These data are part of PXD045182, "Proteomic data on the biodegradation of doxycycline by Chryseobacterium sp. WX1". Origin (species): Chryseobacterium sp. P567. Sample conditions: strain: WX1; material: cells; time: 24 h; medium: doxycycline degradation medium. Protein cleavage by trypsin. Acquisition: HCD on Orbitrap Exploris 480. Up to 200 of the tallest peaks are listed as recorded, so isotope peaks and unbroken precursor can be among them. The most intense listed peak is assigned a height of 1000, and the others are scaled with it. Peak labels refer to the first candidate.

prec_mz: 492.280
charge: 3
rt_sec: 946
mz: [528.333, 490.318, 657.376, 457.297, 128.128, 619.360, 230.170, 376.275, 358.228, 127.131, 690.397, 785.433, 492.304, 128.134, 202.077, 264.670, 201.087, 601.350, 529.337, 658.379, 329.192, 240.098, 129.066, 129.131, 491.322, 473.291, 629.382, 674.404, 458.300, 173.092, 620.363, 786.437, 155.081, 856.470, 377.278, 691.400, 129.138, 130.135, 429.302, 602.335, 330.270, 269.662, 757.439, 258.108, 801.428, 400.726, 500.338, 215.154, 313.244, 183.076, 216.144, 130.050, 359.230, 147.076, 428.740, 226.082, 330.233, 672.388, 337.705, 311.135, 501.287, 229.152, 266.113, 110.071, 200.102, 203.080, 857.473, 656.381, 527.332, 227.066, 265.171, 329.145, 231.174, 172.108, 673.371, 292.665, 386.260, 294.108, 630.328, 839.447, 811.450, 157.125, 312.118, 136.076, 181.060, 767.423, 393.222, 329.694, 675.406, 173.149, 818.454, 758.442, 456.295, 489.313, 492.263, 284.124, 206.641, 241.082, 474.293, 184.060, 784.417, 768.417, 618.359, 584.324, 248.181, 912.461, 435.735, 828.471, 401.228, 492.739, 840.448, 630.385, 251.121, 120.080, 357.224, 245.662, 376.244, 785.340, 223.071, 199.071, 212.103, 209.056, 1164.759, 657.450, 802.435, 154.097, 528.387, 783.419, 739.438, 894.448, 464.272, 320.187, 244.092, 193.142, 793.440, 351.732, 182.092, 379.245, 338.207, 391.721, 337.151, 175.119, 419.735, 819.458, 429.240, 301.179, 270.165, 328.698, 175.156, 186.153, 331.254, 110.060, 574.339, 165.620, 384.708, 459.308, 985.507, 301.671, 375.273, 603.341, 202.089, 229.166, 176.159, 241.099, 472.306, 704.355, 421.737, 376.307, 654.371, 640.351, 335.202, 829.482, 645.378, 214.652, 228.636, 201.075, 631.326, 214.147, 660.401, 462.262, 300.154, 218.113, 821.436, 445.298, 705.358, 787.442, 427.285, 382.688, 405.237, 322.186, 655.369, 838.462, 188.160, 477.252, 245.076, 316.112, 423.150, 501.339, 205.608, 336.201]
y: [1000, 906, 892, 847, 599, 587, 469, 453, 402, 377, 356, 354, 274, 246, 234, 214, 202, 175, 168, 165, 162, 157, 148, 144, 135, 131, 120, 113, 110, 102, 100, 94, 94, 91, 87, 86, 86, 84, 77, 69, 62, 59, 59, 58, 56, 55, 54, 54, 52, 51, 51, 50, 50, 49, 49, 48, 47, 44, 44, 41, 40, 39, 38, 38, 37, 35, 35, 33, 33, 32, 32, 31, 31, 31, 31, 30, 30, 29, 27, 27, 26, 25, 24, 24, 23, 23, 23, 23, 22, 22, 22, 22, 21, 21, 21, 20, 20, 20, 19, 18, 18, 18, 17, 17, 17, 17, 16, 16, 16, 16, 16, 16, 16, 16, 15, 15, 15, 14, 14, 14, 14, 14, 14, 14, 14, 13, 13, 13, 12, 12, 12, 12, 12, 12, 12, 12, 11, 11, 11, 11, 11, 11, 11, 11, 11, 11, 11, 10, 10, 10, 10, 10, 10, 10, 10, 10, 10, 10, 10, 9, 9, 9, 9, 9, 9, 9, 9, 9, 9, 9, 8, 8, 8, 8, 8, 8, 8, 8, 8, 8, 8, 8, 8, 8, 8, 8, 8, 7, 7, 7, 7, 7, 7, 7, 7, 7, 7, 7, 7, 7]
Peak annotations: tag reporter (127.131) | tag reporter (128.128) | tag reporter (128.134) | tag reporter (129.131) | tag reporter (129.138) | tag reporter (130.135) | internal QA-CO (172.108) | internal AE-CO (173.092) | internal AE-H2O (183.076) | internal QA (200.102) | internal AE (201.087) | internal AE isotope (202.089) | internal EN-H2O (226.082) | intact tag (230.170) | intact tag isotope (231.174) | internal EQ-H2O (240.098) | internal EQ-H2O isotope (241.099) | internal EN (244.092) | y2++ (245.662) | internal EQ (258.108) | internal VAE (300.154) | y3-H2O++ (301.179) | y3-NH3++ (301.671) | internal AEQ-H2O (311.135) | internal AEQ (329.145) | a1 (330.233) | b1 (358.228) | b1 isotope (359.230) | y1 (376.275) | y1 isotope (377.278) | y5-H2O++ (400.726) | y5-H2O++ isotope (401.228) | a2 (429.302) | b2 (457.297) | b2 isotope (458.300) | b2 2nd isotope (459.308) | y2-H2O (472.306) | y2-NH3 (473.291) | y2-NH3 isotope (474.293) | y2 (490.318) | y2 isotope (491.322) | a3 (500.338) | a3 isotope (501.339) | b3 (528.333) | b3 isotope (529.337) | y3-H2O (601.350) | y3-NH3 (602.335) | y3-NH3 isotope (603.341) | y3 (619.360) | y3 isotope (620.363) | a4 (629.382) | a4 isotope (630.385) | b4-NH3 (640.351) | b4 (657.376) | b4 isotope (658.379) | y4-H2O (672.388) | y4-NH3 (673.371) | y4 (690.397) | y4 isotope (691.400) | a5 (757.439) | a5 isotope (758.442) | b5-H2O (767.423) | b5 (785.433) | b5 isotope (786.437) | b5 2nd isotope (787.442) | y5-NH3 (801.428) | y5-NH3 isotope (802.435) | y5 (818.454) | y5 isotope (819.458) | a6 (828.471) | b6-H2O (838.462) | b6-NH3 (839.447) | b6-NH3 isotope (840.448) | b6 (856.470) | b6 isotope (857.473) | b7 (985.507)
Likeliest peptide: [TMT6plex]-QVAEQAENK[TMT6plex]
Estimated confidence: very high, 99%
Modifications: a TMT 6/10/11-plex tag on the N-terminus and a TMT 6/10/11-plex tag on K9
Chemical formula: C57[13C]8H109N15[15N]2O21
Calculated mass: 1473.8193 Da
Share of listed intensity explained: 77%
Backbone bonds with an ion: 8 of 8
Precursor neutral mass: 1473.818 Da
Residues whose order the peaks leave open: none